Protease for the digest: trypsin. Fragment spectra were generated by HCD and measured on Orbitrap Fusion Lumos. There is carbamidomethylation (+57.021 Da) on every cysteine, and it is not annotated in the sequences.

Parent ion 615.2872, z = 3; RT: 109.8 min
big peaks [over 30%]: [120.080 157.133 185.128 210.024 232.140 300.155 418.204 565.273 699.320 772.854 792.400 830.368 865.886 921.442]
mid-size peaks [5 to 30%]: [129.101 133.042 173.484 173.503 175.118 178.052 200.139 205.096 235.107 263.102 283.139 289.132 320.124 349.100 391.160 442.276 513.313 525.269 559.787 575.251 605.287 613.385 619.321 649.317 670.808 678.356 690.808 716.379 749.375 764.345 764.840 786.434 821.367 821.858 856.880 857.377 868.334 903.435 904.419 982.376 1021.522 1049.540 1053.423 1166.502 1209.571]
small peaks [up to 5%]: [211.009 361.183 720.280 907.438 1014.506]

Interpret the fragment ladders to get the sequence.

Precursor m/z 615.2872, charge 3+, neutral mass 1842.840 Da.

From the C-terminus, the y series, with water plus one proton (19.018) as its origin:
y1 175.118: +156.100 = R
y2 232.140: +57.022 = G
y3 361.183: +129.043 = E
y4 418.204: +57.021 = G
y5 565.273: +147.069 = F
y6 678.356: +113.083 = L/I
y7 792.400: +114.044 = N
y8 921.442: +129.042 = E
y9 1049.540: +128.098 = K
y10 1209.571: +160.031 = C(+57.02)
Going from the last y ion to the whole peptide (MH+): 634.28 = an open gap

Reading from the N-terminal end, the b series starts at a proton (1.007):
b2 185.128: +184.121 = possibly A + L/I
b3 300.155: +115.027 = D
b ion 1166.502: +866.347 = an open gap

Across the two ladders, b 300.155 to the complement of y 1209.571: 335.13 = an open gap

Combined: [gap 184.121]D[gap 335.13]CKENLFGEGR. These steps give only the mass of each gap. L stands for leucine or isoleucine, which have the same mass.

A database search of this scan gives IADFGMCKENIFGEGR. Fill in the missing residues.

The gap of 184.121 is IA, calculated 184.121.
The gap of 335.13 is FGM, calculated 335.130.
Its calculated mass is 1842.839 Da, and the precursor gives 1842.840.

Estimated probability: 0.99
Matched peaks: imm(F) at 120.08, imm(C(cam)) at 133.04, a2 at 157.13, y1 at 175.12, b2 at 185.13, FG internal at 205.10, y2 at 232.14, DF-CO internal at 235.11, DF internal at 263.10, y5^2 at 283.14, CK internal at 289.13, b3 at 300.16, DFG internal at 320.12, GMC internal at 349.10, y3 at 361.18, ADFG internal at 391.16, y4 at 418.20, y9^2 at 525.27, y5 at 565.27, y10^2 at 605.29, y11^2 at 670.81, y6 at 678.36, y12-NH3^2 at 690.81, y12^2 at 699.32, y13-NH3^2 at 764.35, y13-NH3^2+i at 764.84, y13^2 at 772.85, y7 at 792.40, y14-H2O^2 at 821.37, y14-NH3^2 at 821.86, y14^2 at 830.37, y15-H2O^2 at 856.88, y15-NH3^2 at 857.38, y15^2 at 865.89, y8-H2O at 903.44, y8-NH3 at 904.42, y8 at 921.44, y9 at 1049.54, b10 at 1166.50, y10 at 1209.57